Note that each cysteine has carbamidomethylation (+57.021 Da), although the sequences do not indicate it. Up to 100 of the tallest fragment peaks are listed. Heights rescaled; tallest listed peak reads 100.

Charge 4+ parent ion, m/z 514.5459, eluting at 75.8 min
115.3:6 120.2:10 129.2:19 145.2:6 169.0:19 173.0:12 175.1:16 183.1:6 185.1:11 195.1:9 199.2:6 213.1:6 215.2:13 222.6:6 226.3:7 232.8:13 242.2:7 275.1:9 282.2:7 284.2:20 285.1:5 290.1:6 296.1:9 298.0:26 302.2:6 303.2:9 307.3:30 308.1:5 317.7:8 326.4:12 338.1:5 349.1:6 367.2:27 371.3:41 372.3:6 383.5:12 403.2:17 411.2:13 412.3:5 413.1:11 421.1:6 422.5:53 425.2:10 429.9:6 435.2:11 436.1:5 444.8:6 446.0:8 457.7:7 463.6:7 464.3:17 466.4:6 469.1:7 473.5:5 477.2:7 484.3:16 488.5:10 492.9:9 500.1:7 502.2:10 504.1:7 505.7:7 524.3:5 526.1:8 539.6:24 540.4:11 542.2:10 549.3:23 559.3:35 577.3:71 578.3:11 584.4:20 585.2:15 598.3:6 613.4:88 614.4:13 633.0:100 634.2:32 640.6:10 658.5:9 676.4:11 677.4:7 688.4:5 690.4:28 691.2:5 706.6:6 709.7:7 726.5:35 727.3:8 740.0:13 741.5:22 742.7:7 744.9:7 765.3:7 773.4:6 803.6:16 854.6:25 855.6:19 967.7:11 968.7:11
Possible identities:
- GHTAPLVDPAELKLPLLDR: very strong
Cleavages seen: 15 of 18
Precursor neutral mass: 2054.154 Da
Order not shown by the fragments: G1-H2, A10-E11, P15-L16
Fragment annotation: 175.1 = y1 +R, 290.1 = y2 +D, 403.2 = y3 +L, 613.4 = y5 +PL, 307.3 = y5++, 726.5 = y6 +L, 854.6 = y7 +K, 967.7 = y8 +L, 484.3 = y8++, 584.4 = y10++ +AE, 633.0 = y11++ +P, 422.5 = y11+++, 690.4 = y12++ +D, 740.0 = y13++ +V, 195.1 = b2 +GH, 296.1 = b3 +T, 367.2 = b4 +A, 464.3 = b5 +P, 232.8 = b5++, 577.3 = b6 +L, 676.4 = b7 +V, 444.8 = b9++ +DP, 559.3 = b6-H2O, 773.4 = b8-H2O, 549.3 = a6 or y9++, 578.3 = b6 M+1, 614.4 = y5 M+1, 727.3 = y6 M+1

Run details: The specimen is from Methylorubrum extorquens PA1. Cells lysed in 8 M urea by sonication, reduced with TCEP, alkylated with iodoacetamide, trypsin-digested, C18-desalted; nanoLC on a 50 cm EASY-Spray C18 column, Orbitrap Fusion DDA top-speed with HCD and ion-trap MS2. Sample conditions: strain: PA1; material: bacterial cells. For digestion, trypsin was used. MS/MS on Orbitrap Fusion, fragmentation by HCD. Low-resolution MS/MS; allow 0.5 m/z on fragment masses.